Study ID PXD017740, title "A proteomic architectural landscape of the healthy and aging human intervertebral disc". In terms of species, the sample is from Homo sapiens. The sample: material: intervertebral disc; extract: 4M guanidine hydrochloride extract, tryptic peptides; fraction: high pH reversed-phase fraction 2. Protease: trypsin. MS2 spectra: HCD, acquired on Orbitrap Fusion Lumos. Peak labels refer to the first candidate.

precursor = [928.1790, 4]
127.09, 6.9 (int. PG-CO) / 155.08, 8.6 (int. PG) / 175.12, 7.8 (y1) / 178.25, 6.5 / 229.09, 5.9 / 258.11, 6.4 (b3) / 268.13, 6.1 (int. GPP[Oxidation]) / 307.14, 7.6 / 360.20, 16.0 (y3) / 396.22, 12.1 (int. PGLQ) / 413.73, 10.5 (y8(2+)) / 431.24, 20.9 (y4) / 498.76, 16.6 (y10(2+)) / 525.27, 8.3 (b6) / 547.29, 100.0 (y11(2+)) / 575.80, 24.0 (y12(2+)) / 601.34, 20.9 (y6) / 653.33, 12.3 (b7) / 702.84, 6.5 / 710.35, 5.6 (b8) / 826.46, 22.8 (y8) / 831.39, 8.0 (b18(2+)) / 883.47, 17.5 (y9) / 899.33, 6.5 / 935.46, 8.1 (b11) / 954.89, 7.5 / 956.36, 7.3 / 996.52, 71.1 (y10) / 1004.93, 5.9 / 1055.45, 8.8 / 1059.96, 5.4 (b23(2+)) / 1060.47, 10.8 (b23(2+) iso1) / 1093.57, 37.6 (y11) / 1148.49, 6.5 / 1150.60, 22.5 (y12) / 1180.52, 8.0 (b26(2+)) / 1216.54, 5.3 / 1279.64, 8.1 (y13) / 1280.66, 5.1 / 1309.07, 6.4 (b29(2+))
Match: AGEPGLQGPAGP[Oxidation]P[Oxidation]GEKGEP[Oxidation]GDDGPSGAEGPP[Oxidation]GPQGLAGQR (30%)
Measured neutral mass: 3708.687 Da